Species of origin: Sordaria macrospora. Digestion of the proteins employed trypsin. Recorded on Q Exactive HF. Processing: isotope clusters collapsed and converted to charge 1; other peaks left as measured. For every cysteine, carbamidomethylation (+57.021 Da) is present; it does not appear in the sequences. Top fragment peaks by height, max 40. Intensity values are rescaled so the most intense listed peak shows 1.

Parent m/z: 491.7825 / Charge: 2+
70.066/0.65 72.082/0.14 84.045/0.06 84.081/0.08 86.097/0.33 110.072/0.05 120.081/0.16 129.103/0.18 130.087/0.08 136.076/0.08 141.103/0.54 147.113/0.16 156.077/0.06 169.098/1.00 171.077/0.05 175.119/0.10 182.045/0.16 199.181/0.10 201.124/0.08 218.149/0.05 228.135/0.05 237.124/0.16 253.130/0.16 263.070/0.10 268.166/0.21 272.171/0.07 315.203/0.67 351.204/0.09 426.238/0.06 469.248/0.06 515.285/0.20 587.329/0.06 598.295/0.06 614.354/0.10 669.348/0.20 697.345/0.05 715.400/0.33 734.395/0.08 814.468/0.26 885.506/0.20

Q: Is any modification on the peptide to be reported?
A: No, there is none to report.

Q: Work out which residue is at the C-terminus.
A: Lysine, K.

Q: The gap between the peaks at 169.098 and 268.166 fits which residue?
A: Observed 99.068, residue mass 99.068, matched to valine (V).

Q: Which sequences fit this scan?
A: PAVTVAEPAK, near certain, 99%

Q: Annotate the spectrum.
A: 70.066 imm(P) | 72.082 imm(V) | 84.045 imm(E-H2O) | 84.081 imm(K-NH3) | 129.103 y1-H2O | 130.087 y1-NH3 | 141.103 a2 | 147.113 y1 | 169.098 b2 | 201.124 y2-NH3 | 218.149 y2 | 268.166 b3 | 315.203 y3 | 351.204 b4-H2O | 426.238 y4-H2O | 515.285 y5 | 614.354 y6 | 715.400 y7 | 814.468 y8 | 885.506 y9

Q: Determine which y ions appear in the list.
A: y1, y2, y3, y5, y6, y7, y8 and y9.